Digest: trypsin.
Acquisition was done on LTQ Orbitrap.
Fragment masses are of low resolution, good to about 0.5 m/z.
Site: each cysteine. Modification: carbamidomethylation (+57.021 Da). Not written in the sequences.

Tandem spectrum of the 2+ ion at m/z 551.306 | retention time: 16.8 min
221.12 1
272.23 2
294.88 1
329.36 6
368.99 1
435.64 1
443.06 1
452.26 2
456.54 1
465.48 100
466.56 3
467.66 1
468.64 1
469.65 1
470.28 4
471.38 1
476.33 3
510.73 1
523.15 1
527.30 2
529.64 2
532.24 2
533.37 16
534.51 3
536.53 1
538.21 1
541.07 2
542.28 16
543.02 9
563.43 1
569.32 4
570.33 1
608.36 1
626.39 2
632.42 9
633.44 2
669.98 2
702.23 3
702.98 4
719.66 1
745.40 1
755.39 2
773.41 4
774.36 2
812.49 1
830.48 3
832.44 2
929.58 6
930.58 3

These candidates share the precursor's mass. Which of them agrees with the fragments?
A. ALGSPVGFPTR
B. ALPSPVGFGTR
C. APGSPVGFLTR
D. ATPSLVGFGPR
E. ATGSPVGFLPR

D, namely ATPSLVGFGPR.

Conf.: confident
Fragment matches: 465.48 y9++; 542.28 p-H2O++; 533.37 y5; 632.42 y6; 929.58 y9; 569.32 b6; 773.41 b8; 470.28 b5; 830.48 b9; 476.33 y4; 534.51 y5 isotope; 930.58 y9 isotope; 633.44 y6 isotope; 832.44 y8; 272.23 y2; 755.39 b8-H2O; 774.36 b8 isotope; 570.33 b6 isotope; 471.38 b5 isotope